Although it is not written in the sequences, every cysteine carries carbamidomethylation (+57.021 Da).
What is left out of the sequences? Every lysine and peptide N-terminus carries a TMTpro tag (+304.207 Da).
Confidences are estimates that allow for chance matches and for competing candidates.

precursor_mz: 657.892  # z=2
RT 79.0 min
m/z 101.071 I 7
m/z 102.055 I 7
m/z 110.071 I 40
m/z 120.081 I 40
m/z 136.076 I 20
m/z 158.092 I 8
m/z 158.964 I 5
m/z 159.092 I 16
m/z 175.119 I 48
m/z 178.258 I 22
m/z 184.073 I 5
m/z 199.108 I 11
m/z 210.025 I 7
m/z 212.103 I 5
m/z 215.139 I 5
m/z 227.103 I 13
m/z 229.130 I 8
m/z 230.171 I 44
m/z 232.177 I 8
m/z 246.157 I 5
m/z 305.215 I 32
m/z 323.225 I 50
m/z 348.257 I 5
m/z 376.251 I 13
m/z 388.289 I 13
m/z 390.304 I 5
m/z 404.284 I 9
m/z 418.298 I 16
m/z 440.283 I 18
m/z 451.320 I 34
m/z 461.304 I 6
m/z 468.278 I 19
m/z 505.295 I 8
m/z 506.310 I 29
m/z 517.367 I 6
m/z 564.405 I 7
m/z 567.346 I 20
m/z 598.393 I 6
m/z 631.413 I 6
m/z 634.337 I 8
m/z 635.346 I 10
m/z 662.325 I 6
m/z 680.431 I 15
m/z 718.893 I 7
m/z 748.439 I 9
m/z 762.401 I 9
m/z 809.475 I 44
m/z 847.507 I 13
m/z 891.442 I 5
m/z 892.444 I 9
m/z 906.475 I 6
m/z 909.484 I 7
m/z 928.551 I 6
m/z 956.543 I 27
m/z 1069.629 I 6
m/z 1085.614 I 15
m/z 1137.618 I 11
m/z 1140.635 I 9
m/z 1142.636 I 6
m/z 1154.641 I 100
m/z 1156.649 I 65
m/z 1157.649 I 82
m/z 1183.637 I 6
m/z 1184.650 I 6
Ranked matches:
- YVIEFIAR 0.99
Modifications: only the fixed ones
Formula: C57[13C]7H100N12[15N]2O15
Calculated monoisotopic mass: 1313.7668 Da
Backbone bonds with an ion: 7 of 7
Neutral mass: 1313.769 Da
Residues whose order the peaks leave open: none
Annotated peaks: 175.119 = y1 | 246.157 = y2 | 506.310 = y4 | 748.439 = y6 | 847.507 = y7 | 468.278 = b1 | 567.346 = b2 | 680.431 = b3 | 809.475 = b4 | 956.543 = b5 | 1069.629 = b6 | 158.092 = y1-NH3 | 229.130 = y2-NH3 | 440.283 = a1 | 928.551 = a5 | 102.055 = Imm-E | 120.081 = Imm-F | 136.076 = Imm-Y | 305.215 = cleaved tag

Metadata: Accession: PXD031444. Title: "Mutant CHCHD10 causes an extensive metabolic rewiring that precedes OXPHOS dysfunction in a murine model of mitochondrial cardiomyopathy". Sample source (organism): Mus musculus. Sample conditions: material: heart. Protease used: trypsin. Instrument = Orbitrap Fusion Lumos; fragmentation = HCD.